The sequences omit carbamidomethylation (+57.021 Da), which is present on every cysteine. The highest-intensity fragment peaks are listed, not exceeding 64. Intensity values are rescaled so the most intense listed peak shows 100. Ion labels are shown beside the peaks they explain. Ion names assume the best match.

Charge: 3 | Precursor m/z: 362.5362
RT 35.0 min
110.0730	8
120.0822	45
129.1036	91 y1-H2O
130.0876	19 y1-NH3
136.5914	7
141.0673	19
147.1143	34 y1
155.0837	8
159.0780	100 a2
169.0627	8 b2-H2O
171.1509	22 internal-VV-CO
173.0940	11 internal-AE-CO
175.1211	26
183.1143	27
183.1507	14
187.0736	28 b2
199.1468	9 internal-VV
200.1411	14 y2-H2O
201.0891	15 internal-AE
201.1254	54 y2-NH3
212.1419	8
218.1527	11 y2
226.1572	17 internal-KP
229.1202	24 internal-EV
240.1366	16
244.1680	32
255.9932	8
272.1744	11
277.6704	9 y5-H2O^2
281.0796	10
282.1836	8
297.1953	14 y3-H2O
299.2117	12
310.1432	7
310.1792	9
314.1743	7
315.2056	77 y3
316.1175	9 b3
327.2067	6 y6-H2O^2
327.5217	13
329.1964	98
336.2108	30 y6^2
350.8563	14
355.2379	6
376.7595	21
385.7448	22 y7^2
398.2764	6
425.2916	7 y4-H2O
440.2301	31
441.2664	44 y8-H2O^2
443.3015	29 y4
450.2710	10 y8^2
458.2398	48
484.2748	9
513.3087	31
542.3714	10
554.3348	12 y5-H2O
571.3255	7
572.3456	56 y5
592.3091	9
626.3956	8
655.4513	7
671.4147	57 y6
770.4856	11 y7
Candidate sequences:
  DAEVVEKPAK	99%
Modified residues: none; Precursor mass error: +9.5 ppm; From protein: Negative elongation factor A (NELFA, Q9H3P2); Organism: Homo sapiens; Precursor neutral mass: 1084.587 Da; Residues whose order the peaks leave open: D1-A2

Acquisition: Source organism: Homo sapiens. These are HCD spectra.